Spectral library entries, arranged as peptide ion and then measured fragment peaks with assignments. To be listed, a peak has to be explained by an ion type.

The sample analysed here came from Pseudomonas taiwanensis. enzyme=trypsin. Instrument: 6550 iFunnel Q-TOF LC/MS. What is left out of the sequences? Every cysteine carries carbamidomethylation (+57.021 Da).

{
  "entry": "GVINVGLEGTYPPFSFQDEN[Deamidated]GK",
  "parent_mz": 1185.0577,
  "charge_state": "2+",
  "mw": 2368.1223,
  "ms2": {"86.10": [183, "immonium L/I"],"129.10": [67, "a2"],"159.08": [94, "internal GT"],"204.13": [234, "y2"],"228.13": [106, "internal IN"],"270.18": [85, "b3"],"319.16": [229, "y3"],"327.20": [74, "internal VIN"],"384.22": [183, "b4"],"399.22": [89, "internal VGLE"],"448.20": [127, "y4"],"466.26": [134, "b5-NH3"],"483.29": [157, "b5"],"540.31": [94, "b6"],"563.23": [120, "y5"],"636.37": [95, "b7-NH3"],"653.39": [110, "b7"],"691.28": [69, "y6"],"765.42": [107, "b8-NH3"],"782.43": [214, "b8"],"838.35": [89, "y7"],"922.50": [120, "b10-H2O"],"940.51": [76, "b10"],"1050.48": [78, "y19 2+"],"1085.56": [290, "b11-H2O"],"1103.57": [387, "b11"],"1169.51": [80, "y10"],"1176.56": [89, "prec-NH3 2+"],"1200.61": [68, "b12"],"1266.56": [1000, "y11"],"1429.63": [136, "y12"]}
}
Estimated confidence: very high, 99%